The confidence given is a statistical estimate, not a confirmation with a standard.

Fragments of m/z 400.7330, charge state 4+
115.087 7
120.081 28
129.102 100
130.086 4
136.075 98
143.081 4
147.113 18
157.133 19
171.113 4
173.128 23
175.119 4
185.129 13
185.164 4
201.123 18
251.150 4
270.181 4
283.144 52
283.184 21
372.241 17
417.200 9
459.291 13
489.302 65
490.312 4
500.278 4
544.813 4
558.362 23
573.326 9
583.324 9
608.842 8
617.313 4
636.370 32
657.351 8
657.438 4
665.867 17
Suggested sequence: IGVNAGSLEKDLQKK - probable
Modified residues: none | Molecular formula: C69H122N20O23 | Calculated monoisotopic mass: 1598.8992 Da | Explained intensity: 27% | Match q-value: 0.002 | From protein: 4-hydroxy-3-methylbut-2-en-1-yl diphosphate synthase (flavodoxin) (ispG, Q88PJ7) | Observed mass: 1598.903 Da | Order not shown by the fragments: I1-G2, S7-K14
Peak identities:
y1	147.113
y9^2	544.813
y10^2	573.326
y11^2	608.842
y12^2	665.867
b2	171.113
b3	270.181
y1-H2O	129.102
y1-NH3	130.086
y12-NH3^2	657.351

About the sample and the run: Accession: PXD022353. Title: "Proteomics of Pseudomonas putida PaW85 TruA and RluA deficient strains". Biological source: Pseudomonas putida KT2440. Sample details: strain: PaW85 (KT2440 isogenic); material: whole cells; genotype: truA deletion; medium: M9 glucose + casamino acids; time: mid-log phase. Cleaved with trypsin. Acquired on LTQ Orbitrap XL.